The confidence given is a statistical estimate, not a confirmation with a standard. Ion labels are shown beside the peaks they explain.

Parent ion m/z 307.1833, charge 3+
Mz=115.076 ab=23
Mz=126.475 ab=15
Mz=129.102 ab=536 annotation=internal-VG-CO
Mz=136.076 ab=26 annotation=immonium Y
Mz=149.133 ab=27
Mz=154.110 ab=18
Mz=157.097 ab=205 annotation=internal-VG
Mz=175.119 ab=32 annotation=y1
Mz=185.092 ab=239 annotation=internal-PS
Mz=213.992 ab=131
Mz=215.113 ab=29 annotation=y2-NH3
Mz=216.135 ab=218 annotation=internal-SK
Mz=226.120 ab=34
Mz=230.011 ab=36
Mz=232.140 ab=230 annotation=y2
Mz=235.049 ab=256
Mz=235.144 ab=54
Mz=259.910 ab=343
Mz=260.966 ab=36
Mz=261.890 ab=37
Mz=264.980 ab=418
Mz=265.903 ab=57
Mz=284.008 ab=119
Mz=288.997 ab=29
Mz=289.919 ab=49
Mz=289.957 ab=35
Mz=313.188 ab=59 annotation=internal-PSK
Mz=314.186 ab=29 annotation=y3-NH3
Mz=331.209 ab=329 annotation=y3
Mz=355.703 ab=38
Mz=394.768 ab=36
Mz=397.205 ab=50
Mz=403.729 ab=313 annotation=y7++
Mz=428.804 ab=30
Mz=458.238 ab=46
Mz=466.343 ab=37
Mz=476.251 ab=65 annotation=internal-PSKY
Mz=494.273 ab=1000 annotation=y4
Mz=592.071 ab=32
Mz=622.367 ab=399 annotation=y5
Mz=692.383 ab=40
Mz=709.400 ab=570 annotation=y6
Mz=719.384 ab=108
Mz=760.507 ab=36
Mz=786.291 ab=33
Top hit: IPSKYVGR 99%
Mods: none
Formula: C42H70N12O11
Theoretical neutral mass: 918.5287 Da
Error: -0.7 ppm
Matched intensity: 66%
Backbone bonds with an ion: 7 of 7
Species: Homo sapiens
Neutral mass: 918.528 Da
Order not shown by the fragments: none

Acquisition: Material from Homo sapiens was analysed. Peptides were produced with trypsin as the protease. Note that fragmentation was by HCD.